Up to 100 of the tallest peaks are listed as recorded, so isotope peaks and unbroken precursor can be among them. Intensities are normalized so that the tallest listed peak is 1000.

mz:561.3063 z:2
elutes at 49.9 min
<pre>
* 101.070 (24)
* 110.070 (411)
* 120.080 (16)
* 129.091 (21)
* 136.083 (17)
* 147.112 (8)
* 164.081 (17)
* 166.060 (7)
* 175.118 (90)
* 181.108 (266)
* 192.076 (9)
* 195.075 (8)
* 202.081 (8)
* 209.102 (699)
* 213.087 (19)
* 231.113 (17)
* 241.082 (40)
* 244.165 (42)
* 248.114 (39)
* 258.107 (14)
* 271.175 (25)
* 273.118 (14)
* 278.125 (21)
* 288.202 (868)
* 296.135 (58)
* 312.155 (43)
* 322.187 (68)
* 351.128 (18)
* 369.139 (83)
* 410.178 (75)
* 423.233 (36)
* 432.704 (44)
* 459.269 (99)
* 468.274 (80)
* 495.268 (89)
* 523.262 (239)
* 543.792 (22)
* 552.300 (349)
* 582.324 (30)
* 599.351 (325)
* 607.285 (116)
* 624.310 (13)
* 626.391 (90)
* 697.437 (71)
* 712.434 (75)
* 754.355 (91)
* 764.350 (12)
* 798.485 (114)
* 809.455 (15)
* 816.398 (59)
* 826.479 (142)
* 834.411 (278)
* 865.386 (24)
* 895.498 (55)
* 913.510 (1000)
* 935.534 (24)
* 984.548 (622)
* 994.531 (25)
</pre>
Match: HASNLPVDLR - very strong
Mods: none | Monoisotopic mass: 1120.5989 Da | Precursor error: -0.8 ppm | Intensity explained: 82%
Assigned peaks: imm H 110.070, y1 175.118, a2 181.108, internal-SN 202.081, b2 209.102, y2-NH3 271.175, internal-ASN 273.118, b3-H2O 278.125, y2 288.202, b3 296.135, internal-PVD 312.155, b4 410.178, a5 495.268, b5 523.262, precursor-H2O++ 552.300, y5-NH3 582.324, y5 599.351, y6 712.434, y7-NH3 809.455, b8-H2O 816.398, y7 826.479, b8 834.411, y8-H2O 895.498, y8 913.510, y9 984.548

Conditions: The biological material was derived from Paramecium triaurelia. Anti-FLAG M2 agarose IP of whole-cell lysates; on-bead TCEP/MMTS reduction-alkylation and trypsin digestion; nano-LC RP-18 (0-35% ACN, 160 min) on an Orbitrap Elite with data-dependent MS/MS; label-free quantification. Recorded for this sample: strain: 51; material: whole cells; time: about 1.5 h before onset of autogamy; extract: anti-FLAG immunoprecipitation. The peptides result from digestion with trypsin. MS used: LTQ Orbitrap Elite.